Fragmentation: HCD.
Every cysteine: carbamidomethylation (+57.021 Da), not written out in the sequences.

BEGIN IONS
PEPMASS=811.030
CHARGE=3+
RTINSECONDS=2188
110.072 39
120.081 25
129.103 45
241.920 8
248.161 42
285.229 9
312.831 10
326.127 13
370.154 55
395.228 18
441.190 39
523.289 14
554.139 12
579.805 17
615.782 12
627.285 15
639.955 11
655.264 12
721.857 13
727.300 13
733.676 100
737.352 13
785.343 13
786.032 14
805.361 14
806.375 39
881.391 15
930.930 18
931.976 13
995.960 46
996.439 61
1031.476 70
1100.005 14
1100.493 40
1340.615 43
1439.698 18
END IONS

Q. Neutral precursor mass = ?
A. Subtract 1.00728 from the m/z and multiply the result by 3: 2430.068 Da.

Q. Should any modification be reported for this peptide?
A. None.

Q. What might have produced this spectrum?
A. {"MTHAMTFTAVSEKDDQDGAFTK": "90%"}

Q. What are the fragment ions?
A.
733.676,y(20) 3+
1031.476,y(19) 2+
996.439,y(9)
370.154,b(3)
995.960,y(18) 2+
129.103,y(1)-H2O
1340.615,y(12)
248.161,y(2)
441.190,b(4)
806.375,y(15) 2+
110.072,immonium H
120.081,immonium F
395.228,y(3)
627.285,y(11) 2+
881.391,y(8)
805.361,p-NH3 3+
523.289,y(5)
1100.005,y(20) 2+
655.264,b(6)-H2O